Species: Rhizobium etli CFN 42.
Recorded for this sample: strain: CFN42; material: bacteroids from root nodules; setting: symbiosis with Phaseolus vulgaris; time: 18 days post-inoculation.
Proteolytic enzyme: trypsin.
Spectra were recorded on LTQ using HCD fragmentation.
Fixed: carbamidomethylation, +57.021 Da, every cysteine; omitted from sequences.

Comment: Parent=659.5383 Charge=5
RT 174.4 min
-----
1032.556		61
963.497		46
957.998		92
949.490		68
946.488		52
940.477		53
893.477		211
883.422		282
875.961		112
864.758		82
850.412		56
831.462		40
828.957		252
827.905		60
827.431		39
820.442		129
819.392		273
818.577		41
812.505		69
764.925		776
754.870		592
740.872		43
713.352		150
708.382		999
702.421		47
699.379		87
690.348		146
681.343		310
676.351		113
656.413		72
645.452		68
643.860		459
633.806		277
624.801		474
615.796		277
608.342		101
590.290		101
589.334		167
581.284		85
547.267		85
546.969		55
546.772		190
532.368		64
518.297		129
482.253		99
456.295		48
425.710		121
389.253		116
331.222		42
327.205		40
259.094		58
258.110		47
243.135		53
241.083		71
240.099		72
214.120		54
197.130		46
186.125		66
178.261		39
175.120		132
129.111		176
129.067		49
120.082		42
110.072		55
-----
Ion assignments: 175.120: y1 +R; 389.253: y3 +LT; 518.297: y4 +E; 589.334: y5 +A; 702.421: y6 +L; 831.462: y7 +E; 946.488: y8 +D; 608.342: y10 2+ +LR; 643.860: y11 2+ +A; 708.382: y12 2+ +E; 764.925: y13 2+ +L; 828.957: y14 2+ +Q; 893.477: y15 2+ +E; 957.998: y16 2+ +E; 713.352: b6; 850.412: b7 +H; 425.710: b7 2+; 963.497: b8 +L; 482.253: b8 2+; 546.772: b9 2+ +E; 590.290: b10 2+ +S; 633.806: b11 2+ +S; 690.348: b12 2+ +I; 754.870: b13 2+ +E; 819.392: b14 2+ +E; 883.422: b15 2+ +Q; 864.758: b22 3+; 186.125: y3-H2O 2+; 699.379: y12-H2O 2+; 820.442: y14-NH3 2+; 949.490: y16-NH3 2+; 581.284: b10-H2O 2+; 624.801: b11-H2O 2+; 681.343: b12-H2O 2+; 240.099: EQ-H2O internal; 241.083: EE-H2O internal; 243.135: LE internal; 258.110: EQ internal; 259.094: EE internal; 110.072: imm(H); 120.082: imm(F)
Best match: RNGTFHHLESSIEEQLEALRDELAELTR
P(correct): 0.99
Modified residues: none; Calculated monoisotopic mass: 3292.6436 Da; Precursor mass error: +3.5 ppm; Explained intensity: 82%; From protein: Hypothetical conserved protein (RHE_CH03272, Q2K550); Position in protein: 13-40; Protein's organism: Rhizobium etli; Measured neutral mass: 3292.655 Da; Order not fixed by the main ion series: R1-H6, L19-R20, L26-T27